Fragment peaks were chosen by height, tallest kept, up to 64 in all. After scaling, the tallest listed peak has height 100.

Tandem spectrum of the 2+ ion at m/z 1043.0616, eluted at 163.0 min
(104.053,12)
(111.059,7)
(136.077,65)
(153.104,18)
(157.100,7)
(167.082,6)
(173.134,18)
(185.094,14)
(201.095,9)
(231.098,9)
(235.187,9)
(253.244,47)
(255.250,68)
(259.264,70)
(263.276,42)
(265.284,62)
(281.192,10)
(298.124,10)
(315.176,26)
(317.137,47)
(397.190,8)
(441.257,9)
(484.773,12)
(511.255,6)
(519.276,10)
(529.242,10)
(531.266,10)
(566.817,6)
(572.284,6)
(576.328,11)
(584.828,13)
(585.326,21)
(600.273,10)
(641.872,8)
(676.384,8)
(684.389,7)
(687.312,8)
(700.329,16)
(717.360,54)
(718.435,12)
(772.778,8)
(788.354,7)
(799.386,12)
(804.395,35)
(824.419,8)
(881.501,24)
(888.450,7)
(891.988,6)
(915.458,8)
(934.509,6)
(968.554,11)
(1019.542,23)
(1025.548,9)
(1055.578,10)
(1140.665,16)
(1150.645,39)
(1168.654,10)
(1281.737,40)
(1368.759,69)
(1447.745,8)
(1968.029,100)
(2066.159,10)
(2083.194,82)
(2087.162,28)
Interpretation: (tmtpro)-VVSQYSSLLSPMSVNAV, confident, 99%
Modified residues: a TMTpro tag on the N-terminus
Elemental formula: C86[13C]7H154N20[15N]2O29S
Theoretical neutral mass: 2084.1148 Da
Matched intensity: 38%
Backbone bonds with an ion: 8 of 16
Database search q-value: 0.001
Protein: T-complex protein 1 subunit delta (Cct4, A0A8C2MDL6)
Termini: one end was not made by the enzyme
Residues the ladder does not order: V1-Q4, P11-A16
Annotated peaks: {"b16": 1968.029, "b10": 1368.759, "immonium Y": 136.077, "y7": 717.360, "b9": 1281.737, "b8-H2O": 1150.645, "y8": 804.395, "b5": 881.501, "y7-NH3": 700.329, "a8": 1140.665, "b4": 718.435, "immonium M": 104.053, "b6": 968.554, "int. PMSVN": 529.242, "b7": 1055.578, "b8": 1168.654}

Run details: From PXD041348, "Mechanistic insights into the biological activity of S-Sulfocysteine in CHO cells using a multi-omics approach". Origin (species): Cricetulus griseus. Conditions of this sample: run type: fraction series; strain: CHO-K1 GS; material: cells; extract: tryptic peptides, high pH reversed-phase fraction; fraction: fraction 4. Proteins were proteolysed with trypsin. Analysis was carried out on timsTOF Pro.